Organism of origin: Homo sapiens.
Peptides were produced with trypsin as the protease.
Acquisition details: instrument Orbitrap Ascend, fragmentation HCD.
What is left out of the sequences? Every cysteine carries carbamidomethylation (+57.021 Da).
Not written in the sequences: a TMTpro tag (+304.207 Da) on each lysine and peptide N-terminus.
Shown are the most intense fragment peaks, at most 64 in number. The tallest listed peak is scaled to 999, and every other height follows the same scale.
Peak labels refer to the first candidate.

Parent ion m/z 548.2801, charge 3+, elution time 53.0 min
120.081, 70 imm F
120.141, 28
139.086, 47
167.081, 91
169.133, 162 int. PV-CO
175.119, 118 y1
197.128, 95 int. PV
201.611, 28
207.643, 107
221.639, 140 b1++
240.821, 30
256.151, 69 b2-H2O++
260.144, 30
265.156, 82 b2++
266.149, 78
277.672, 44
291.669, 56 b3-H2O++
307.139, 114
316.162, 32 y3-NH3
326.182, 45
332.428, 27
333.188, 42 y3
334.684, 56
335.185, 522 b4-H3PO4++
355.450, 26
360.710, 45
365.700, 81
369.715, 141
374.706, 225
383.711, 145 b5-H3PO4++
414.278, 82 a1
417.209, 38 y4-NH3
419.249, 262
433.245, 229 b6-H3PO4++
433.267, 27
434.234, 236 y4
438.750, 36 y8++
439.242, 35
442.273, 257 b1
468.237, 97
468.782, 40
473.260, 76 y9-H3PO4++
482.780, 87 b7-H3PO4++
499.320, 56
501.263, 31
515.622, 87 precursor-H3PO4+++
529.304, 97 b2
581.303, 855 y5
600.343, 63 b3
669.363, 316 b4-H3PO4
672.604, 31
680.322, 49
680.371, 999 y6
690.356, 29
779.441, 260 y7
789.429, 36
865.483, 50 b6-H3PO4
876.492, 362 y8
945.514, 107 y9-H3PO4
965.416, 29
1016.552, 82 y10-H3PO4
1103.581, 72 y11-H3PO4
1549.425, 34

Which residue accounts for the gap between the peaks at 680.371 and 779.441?
Observed difference: 99.070. Matching residue: valine (V). Residue mass: 99.068.

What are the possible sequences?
{"HSAS(ph)PVVFTSAR": "99%"}